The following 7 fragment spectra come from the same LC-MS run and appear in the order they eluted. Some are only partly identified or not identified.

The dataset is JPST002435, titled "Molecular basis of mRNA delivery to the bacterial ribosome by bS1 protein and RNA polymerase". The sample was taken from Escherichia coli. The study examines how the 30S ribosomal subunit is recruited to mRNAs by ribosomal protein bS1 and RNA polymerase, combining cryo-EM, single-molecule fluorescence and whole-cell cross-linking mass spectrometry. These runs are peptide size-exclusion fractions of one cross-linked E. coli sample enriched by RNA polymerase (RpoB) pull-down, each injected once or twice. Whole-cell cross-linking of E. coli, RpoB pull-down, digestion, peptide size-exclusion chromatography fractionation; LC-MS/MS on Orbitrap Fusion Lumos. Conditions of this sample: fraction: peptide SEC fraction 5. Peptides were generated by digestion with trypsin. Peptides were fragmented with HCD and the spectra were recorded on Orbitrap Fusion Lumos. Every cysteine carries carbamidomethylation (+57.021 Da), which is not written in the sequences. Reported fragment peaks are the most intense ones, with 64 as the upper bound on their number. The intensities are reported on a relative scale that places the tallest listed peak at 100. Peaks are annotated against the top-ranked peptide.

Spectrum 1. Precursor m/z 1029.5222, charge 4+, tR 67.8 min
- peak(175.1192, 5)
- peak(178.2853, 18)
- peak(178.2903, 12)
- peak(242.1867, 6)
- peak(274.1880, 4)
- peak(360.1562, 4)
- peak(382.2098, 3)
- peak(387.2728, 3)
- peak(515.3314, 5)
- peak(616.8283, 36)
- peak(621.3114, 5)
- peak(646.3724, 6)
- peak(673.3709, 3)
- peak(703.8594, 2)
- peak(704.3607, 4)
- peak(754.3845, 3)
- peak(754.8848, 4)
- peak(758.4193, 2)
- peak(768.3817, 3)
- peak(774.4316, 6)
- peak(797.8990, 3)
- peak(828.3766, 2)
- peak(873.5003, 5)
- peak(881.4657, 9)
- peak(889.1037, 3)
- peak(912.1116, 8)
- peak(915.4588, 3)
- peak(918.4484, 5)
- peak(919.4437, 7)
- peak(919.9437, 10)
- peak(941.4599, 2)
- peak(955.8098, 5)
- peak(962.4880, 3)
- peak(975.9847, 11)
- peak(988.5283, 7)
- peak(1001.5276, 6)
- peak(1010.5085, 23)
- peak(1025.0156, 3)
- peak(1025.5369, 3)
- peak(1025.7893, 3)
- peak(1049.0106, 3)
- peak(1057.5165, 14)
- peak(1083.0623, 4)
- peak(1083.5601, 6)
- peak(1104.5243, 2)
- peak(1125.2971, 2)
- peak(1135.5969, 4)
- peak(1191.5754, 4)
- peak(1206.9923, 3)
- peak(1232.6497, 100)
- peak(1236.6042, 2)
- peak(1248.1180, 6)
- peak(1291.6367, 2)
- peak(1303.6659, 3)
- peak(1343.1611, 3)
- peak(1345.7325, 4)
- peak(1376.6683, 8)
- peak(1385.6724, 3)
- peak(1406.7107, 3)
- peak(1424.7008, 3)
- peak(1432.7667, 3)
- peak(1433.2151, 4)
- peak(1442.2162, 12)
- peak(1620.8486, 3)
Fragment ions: y1+ (175.12), y2+ (274.19), int PFD (360.16), int PNGI (382.21), y3+ (387.27), y4+ (515.33), y10++ (616.83), b5+ (621.31), y5+ (646.37), y11++ (673.37), b12++ (703.86), b12++ isotope (704.36), b13++ (754.38), b13++ isotope (754.88), b6+ (768.38), y6+ (774.43), b14++ (797.90), y7+ (873.50), b7+ (881.47), b16++ (919.44), b16++ isotope (919.94), b17++ (975.98), y8+ (988.53), y18++ (1001.53), b8+ (1010.51), p-H2O++++ (1025.02), b18-NH3++ (1049.01), b18++ (1057.52), y19++ (1083.06), y19++ isotope (1083.56), y9+ (1135.60), b21++ (1191.58), y10+ (1232.65), b10+ (1236.60), b22++ (1248.12), b23++ (1291.64), y11+ (1345.73), b25-H2O++ (1376.67), b25++ (1385.67), b12+ (1406.71), y12+ (1432.77), b26-H2O++ (1433.22), b26++ (1442.22), y14+ (1620.85)
Interpretation: NQHQIFLEPEGLTSNEIYPNGISTSLPFDVQMQIVR - 99%
Chemical formula: C183H284N48O58S; Theoretical neutral mass: 4114.0470 Da; Intensity explained: 80%

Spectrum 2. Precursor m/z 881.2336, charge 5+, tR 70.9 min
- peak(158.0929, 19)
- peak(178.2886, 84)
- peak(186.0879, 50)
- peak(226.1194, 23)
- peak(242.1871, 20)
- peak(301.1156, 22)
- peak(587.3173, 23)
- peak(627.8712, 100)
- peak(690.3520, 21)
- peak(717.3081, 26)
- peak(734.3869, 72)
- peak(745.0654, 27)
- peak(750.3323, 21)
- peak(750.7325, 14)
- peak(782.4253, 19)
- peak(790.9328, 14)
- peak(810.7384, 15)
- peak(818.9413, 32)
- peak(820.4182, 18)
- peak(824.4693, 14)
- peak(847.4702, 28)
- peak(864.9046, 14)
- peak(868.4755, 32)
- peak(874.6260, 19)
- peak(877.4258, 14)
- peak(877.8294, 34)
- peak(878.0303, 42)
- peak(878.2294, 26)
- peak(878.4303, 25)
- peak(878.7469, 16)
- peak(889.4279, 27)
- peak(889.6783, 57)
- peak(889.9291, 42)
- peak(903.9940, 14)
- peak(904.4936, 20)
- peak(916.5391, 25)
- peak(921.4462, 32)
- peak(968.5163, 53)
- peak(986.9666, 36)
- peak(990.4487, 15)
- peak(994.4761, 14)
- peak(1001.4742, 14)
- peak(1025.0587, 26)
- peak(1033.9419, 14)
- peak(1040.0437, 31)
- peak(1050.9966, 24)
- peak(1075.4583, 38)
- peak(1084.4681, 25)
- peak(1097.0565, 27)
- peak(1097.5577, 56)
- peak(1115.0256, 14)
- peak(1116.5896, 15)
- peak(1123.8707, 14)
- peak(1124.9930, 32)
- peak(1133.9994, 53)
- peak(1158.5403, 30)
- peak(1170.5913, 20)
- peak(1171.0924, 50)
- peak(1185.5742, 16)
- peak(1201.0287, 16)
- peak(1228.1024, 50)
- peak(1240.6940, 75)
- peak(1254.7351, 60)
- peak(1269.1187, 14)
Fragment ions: y1-NH3+ (158.09), y5-NH3+ (587.32), b16++ (818.94), y7+ (820.42), y15++ (864.90), p-NH3^5 (877.83), p-NH3^5 isotope (878.03), p-NH3^5 2nd isotope (878.23), p-NH3^5 3rd isotope (878.43), y16++ (921.45), y17++ (986.97), y18++ (1051.00), y19++ (1115.03), b31+++ (1123.87), y20++ (1158.54)
Interpretation: QVDPAALTVHYVTALGTDSFSQQMLDAWHGENVDTSLTQR - 60%

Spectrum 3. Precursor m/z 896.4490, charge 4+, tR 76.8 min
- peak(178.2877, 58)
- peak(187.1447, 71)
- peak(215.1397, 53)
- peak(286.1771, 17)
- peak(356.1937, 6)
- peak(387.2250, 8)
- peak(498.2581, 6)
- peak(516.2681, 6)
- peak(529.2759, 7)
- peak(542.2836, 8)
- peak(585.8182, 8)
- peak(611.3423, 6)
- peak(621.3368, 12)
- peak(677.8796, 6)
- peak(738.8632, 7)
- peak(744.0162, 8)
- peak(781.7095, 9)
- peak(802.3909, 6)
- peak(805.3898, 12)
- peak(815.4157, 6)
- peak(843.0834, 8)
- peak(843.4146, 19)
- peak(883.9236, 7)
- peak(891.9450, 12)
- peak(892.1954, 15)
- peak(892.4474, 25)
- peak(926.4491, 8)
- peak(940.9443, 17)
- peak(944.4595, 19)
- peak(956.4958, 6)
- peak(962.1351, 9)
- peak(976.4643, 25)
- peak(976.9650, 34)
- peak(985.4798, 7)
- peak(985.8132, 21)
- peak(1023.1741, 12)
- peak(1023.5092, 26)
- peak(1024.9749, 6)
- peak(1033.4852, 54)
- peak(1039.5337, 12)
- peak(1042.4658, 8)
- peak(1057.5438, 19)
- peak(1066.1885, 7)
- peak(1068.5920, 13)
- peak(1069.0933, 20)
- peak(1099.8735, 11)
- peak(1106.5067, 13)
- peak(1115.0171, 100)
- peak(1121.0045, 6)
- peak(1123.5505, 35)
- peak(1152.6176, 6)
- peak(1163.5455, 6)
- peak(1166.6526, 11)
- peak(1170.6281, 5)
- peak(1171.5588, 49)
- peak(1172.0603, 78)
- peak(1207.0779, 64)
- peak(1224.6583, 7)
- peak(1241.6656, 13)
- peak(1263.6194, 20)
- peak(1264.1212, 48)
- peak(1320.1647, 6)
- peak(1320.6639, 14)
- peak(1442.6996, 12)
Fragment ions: a2+ (187.14), b2+ (215.14), b3+ (286.18), b4+ (387.23), b5-H2O+ (498.26), b5+ (516.27), b6-H2O+ (611.34), y13++ (802.39), b8+ (815.42), y14++ (883.92), p-H2O++++ (891.95), p-NH3++++ (892.20), p-NH3++++ isotope (892.45), b9-H2O+ (926.45), y15++ (940.94), b9+ (944.46), y16++ (976.46), y16++ isotope (976.97), y25+++ (985.48), y25+++ isotope (985.81), y26+++ (1023.17), y26+++ isotope (1023.51), y17-NH3++ (1024.97), y17++ (1033.49), b10-H2O+ (1039.53), b10+ (1057.54), y27+++ (1066.19), y28+++ (1099.87), y18-NH3++ (1106.51), y18++ (1115.02), y29+++ (1123.55), b11-H2O+ (1152.62), b11+ (1170.63), y19++ (1171.56), y19++ isotope (1172.06), y20++ (1207.08), b12+ (1241.67), y21++ (1263.62), y21++ isotope (1264.12), y22++ (1320.16), y22++ isotope (1320.66)
Interpretation: TLATELADELLAIYNANYQSEYRVEHEDIAK - 99%
Chemical formula: C158H244N40O55; Theoretical neutral mass: 3581.7526 Da; Intensity explained: 78%

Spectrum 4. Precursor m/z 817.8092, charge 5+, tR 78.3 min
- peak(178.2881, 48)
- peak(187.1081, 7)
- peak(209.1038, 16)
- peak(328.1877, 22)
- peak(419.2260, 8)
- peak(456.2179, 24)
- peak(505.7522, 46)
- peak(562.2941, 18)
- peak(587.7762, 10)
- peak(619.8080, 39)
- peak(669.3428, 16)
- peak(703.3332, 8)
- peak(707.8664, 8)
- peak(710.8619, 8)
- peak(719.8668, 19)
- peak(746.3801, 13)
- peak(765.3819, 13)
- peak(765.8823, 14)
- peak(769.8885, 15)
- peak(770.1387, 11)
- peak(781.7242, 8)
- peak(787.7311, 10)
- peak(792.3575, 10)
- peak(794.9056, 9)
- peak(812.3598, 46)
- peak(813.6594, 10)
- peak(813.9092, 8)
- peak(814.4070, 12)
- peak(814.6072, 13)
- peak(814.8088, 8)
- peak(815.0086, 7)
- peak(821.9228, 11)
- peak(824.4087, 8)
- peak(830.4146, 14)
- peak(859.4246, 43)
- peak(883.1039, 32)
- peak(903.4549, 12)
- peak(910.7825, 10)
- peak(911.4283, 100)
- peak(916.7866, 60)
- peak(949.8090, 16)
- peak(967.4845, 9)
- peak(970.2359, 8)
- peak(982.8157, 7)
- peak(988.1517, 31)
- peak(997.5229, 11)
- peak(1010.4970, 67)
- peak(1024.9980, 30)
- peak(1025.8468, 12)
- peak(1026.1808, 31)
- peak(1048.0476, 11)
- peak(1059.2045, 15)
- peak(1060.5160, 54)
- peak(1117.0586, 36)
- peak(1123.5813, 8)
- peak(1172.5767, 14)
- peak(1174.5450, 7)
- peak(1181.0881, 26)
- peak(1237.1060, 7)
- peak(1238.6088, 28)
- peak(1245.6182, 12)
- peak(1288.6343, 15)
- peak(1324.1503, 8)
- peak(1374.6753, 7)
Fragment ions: b2+ (209.10), int DLV (328.19), y4+ (419.23), b8++ (456.22), b9++ (505.75), b10++ (562.29), b11++ (619.81), b12++ (669.34), int PYDDLV (703.33), y13++ (707.87), b13-H2O++ (710.86), b13++ (719.87), b14-H2O++ (746.38), y14++ (765.38), y14++ isotope (765.88), y21+++ (787.73), b7+ (812.36), p-NH3^5 (814.41), p-NH3^5 isotope (814.61), p-NH3^5 2nd isotope (814.81), p-NH3^5 3rd isotope (815.01), y15++ (821.92), y22+++ (830.41), y23+++ (859.42), y24+++ (883.10), y16++ (903.45), b8+ (911.43), y25+++ (916.79), y26+++ (949.81), y17++ (967.48), y27+++ (988.15), b9+ (1010.50), y18++ (1025.00), y28+++ (1025.85), y28+++ isotope (1026.18), y19++ (1060.52), y20++ (1117.06), b10+ (1123.58), y21-NH3++ (1172.58), y21++ (1181.09), b11+ (1238.61), y23++ (1288.63), y24++ (1324.15), y25++ (1374.68)
Interpretation: AHPYDDLVVLDVTASQQLADQYLDFASHGFHVISANK - 99%
Chemical formula: C184H274N48O58; Theoretical neutral mass: 4083.9967 Da; Intensity explained: 82%

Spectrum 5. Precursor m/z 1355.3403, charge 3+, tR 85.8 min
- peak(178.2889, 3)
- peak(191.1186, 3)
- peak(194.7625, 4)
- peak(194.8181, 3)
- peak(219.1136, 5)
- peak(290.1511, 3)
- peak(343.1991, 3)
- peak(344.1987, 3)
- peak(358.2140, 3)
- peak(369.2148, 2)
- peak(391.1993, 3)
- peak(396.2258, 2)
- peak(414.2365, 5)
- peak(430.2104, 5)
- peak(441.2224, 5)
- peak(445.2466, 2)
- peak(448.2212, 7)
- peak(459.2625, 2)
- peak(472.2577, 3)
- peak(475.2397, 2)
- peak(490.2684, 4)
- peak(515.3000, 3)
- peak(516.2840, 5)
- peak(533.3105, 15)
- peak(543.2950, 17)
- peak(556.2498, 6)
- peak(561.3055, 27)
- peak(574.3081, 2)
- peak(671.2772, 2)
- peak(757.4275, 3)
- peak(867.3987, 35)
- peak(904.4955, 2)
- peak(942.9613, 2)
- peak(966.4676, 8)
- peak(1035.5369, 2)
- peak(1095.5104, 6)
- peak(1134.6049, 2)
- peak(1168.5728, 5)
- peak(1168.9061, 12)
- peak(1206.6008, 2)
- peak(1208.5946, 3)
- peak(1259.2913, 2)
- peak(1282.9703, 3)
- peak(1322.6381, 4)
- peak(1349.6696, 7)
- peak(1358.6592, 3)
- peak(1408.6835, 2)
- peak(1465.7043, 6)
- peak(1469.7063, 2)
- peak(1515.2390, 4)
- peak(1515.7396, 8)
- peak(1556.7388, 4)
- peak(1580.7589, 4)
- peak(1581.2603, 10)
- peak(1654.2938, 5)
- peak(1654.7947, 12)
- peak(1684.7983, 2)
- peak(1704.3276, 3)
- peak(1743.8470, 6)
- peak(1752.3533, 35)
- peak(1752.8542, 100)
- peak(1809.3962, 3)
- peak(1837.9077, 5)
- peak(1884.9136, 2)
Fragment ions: a2+ (191.12), b2+ (219.11), b3+ (290.15), int ATGL (343.20), int PVF (344.20), int TGLP (369.21), b4+ (391.20), b5-H2O+ (430.21), y3+ (441.22), b5+ (448.22), int PVFM (475.24), a6+ (533.31), b6-H2O+ (543.30), y4+ (556.25), b6+ (561.31), int PVFMV (574.31), y5+ (671.28), b8+ (757.43), y7+ (867.40), b9+ (904.50), y16++ (942.96), y8+ (966.47), b10+ (1035.54), y9+ (1095.51), b11+ (1134.60), y10+ (1208.59), y11+ (1322.64), y24++ (1408.68), y25++ (1465.70), y12+ (1469.71), y26++ (1515.24), y26++ isotope (1515.74), y13+ (1556.74), y27++ (1580.76), y27++ isotope (1581.26), y28++ (1654.29), y28++ isotope (1654.79), y14+ (1684.80), y30-NH3++ (1743.85), y30++ (1752.35), y30++ isotope (1752.85), y16+ (1884.91)
Interpretation: AFATGLPVFMVNTNTWQTSLSLQSFNLEVPVDDHER - 99%
Chemical formula: C182H275N47O57S; Theoretical neutral mass: 4062.9786 Da; Intensity explained: 82%

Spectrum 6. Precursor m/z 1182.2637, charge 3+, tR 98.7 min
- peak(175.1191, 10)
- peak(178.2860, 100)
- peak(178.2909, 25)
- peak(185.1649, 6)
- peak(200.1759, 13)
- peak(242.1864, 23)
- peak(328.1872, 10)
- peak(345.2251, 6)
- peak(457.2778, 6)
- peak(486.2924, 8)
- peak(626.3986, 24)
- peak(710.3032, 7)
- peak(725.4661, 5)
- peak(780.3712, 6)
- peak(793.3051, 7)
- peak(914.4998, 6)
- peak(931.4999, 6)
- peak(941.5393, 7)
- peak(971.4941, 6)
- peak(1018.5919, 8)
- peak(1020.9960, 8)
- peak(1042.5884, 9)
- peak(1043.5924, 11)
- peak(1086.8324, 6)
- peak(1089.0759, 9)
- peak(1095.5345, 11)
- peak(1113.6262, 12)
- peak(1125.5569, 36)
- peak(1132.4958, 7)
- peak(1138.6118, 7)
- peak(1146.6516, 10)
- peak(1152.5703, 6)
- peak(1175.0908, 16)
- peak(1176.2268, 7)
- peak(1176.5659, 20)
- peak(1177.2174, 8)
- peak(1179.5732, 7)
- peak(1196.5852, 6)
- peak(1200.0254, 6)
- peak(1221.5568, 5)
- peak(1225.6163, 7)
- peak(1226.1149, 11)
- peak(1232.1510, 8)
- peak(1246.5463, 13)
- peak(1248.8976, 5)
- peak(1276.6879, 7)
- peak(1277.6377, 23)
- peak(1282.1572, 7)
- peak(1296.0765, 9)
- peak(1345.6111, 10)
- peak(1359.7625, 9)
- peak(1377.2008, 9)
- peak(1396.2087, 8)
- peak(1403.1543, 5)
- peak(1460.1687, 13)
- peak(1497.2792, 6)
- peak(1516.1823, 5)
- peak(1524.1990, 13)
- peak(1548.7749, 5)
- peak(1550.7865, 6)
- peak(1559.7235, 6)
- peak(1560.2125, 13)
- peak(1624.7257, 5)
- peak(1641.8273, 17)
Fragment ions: y1+ (175.12), y3+ (345.23), y6+ (626.40), y7+ (725.47), y9+ (941.54), y10+ (1042.59), y10+ isotope (1043.59), b9+ (1095.53), y11+ (1113.63), y20++ (1125.56), y21++ (1175.09), b10+ (1196.59), y22++ (1225.62), y22++ isotope (1226.11), y12+ (1276.69), b11-H2O+ (1277.64), y23++ (1282.16)
Interpretation: YDANEYLLLTVPLPFECETYATSEVPLAGLR - 90%
Chemical formula: C162H246N36O51S; Theoretical neutral mass: 3543.7483 Da; Intensity explained: 29%

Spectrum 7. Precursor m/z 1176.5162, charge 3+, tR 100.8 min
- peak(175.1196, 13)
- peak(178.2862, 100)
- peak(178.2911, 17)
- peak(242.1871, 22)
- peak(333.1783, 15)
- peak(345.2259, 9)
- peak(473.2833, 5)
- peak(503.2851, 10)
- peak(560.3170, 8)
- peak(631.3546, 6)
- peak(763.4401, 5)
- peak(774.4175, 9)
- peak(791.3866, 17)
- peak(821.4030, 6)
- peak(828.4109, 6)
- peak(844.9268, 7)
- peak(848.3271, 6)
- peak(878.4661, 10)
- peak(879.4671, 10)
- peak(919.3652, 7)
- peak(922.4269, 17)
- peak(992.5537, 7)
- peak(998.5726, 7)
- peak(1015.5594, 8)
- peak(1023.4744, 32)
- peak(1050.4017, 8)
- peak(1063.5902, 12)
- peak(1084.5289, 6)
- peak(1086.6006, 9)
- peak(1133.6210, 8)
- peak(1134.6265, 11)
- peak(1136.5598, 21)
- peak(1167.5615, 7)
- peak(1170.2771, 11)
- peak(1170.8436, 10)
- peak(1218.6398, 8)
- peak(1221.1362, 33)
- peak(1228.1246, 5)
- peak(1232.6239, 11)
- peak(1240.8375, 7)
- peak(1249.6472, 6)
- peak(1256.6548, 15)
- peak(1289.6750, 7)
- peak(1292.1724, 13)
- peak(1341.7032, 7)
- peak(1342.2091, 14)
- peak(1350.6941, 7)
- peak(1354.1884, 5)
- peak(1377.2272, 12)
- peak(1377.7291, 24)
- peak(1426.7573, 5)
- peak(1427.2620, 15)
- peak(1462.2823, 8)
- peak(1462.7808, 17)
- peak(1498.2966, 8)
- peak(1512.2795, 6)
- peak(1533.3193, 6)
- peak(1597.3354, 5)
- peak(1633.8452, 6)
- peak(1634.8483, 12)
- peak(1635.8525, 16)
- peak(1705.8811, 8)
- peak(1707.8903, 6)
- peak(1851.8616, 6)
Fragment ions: y1+ (175.12), y3+ (345.23), y4+ (473.28), y5+ (560.32), y6+ (631.35), y7+ (791.39), b7+ (848.33), b8+ (919.37), y8+ (922.43), y9+ (1023.47), b9+ (1050.40), y10+ (1136.56), p-NH3+++ (1170.84), y11-NH3+ (1232.62), y11+ (1249.65), y12+ (1350.69)
Interpretation: GSMEEWQAMGVMNYEM(ox)ESATLLTMCASQGLR - 45%; or GSMEEWQAMGVM(ox)NYEMESATLLTMCASQGLR - 40%